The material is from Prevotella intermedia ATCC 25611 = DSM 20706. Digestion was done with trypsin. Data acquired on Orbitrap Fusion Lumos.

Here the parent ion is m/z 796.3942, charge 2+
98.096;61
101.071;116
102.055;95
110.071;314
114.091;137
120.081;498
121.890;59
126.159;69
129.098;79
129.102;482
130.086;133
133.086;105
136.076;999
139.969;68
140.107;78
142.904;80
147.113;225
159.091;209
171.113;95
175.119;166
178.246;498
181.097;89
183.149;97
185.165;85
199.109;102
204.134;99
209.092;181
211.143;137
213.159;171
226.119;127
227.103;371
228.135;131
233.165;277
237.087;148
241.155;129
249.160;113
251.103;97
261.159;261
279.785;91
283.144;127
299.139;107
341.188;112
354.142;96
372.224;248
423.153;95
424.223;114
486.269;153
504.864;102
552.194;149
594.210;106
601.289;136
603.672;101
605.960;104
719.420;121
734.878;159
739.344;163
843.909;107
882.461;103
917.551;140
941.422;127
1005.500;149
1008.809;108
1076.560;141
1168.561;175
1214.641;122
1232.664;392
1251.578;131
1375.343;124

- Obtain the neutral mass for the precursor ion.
  In daltons, 1590.774, from (m/z − 1.00728) × 2.

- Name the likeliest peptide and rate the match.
  FLYYGYALDNPAGK
Posterior probability: 99%

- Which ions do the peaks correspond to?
  - immonium F, 120.081
- y1-18, 129.102
- y1-17, 130.086
- immonium Y, 136.076
- y1, 147.113
- y2, 204.134
- int. PAG, 226.119
- a2, 233.165
- b2, 261.159
- y4, 372.224
- b3, 424.223
- y5, 486.269
- y6, 601.289
- y10, 1005.500
- y11, 1168.561